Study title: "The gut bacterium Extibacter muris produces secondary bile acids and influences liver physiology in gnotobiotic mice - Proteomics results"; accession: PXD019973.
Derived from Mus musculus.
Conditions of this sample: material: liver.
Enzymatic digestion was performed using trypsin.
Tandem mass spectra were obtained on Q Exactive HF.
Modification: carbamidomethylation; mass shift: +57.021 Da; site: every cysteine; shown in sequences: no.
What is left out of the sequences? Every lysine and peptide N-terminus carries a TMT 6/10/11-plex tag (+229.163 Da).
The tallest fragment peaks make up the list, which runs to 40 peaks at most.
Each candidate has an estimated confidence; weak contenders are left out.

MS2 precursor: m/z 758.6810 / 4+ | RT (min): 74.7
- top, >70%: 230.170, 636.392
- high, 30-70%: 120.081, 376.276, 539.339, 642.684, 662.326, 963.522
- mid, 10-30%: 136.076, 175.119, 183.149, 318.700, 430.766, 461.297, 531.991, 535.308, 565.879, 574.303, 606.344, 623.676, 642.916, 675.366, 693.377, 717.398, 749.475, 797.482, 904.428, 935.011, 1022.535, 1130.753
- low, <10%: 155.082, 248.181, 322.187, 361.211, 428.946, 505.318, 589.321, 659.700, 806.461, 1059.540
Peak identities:
ion	m/z
imm(F)	120.081
imm(Y)	136.076
internal PG	155.082
cleaved tag	230.170
y3 2+	318.700
y1	376.276
b6 3+	428.946
b7 3+	461.297
y6 2+	505.318
b9 3+	531.991
y2	539.339
b4 2+	565.879
b11 3+	623.676
y3	636.392
b12 3+	642.684
b6 2+	642.916
y4	749.475
b9 2+	797.482
b11 2+	935.011
b12 2+	963.522
b4	1130.753
Best match: KKGEPGPPDCDGPLFLPYK (secure, 99%)
Formula: C129[13C]16H227N27[15N]4O36S; Precursor error: -2.5 ppm; Share of listed intensity explained: 71%; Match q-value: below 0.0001; From protein: Ribosome-binding protein 1 (Rrbp1, Q99PL5); Residues: 836-854; Protein's organism: Mus musculus; Neutral mass: 3030.695 Da